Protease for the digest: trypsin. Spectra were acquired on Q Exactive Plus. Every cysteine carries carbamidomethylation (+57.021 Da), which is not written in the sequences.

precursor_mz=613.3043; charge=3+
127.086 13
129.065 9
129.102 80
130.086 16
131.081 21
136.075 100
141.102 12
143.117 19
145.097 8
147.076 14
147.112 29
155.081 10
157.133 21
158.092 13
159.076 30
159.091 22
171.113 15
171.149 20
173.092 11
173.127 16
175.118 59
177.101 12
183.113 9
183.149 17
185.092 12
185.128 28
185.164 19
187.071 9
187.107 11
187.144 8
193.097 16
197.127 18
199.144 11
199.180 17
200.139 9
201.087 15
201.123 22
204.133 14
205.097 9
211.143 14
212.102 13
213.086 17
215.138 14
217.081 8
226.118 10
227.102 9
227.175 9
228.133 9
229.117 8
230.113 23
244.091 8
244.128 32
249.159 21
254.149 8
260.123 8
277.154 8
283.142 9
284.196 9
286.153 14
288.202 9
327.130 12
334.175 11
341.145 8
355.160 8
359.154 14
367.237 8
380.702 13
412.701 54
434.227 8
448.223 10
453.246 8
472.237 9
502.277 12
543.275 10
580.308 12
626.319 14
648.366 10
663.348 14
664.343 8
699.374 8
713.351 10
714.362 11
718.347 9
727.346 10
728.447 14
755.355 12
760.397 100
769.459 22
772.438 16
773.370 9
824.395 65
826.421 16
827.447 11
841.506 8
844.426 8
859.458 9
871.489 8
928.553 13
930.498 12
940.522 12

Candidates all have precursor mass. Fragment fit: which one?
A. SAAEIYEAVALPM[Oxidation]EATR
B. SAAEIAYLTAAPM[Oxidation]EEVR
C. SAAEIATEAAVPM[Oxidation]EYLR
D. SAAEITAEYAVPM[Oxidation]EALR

Option C. Matched b and y ions stand at 5 for A, 6 for B, 12 for C and 7 for D.

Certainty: almost certain, 99%
Fragment matches: 131.081 (a2+); 136.075 (imm. Y); 158.092 (y1-NH3+); 159.076 (b2+); 175.118 (y1+); 212.102 (b3-H2O+); 230.113 (b3+); 288.202 (y2+); 341.145 (b4-H2O+); 359.154 (b4+); 380.702 (y6-CH4SO++); 412.701 (y6++); 472.237 (b5+); 543.275 (b6+); 580.308 (y4+); 663.348 (y5-CH4SO+); 727.346 (y5+); 755.355 (b8-H2O+); 760.397 (y6-CH4SO+); 773.370 (b8+); 824.395 (y6+); 930.498 (y8-CH4SO+)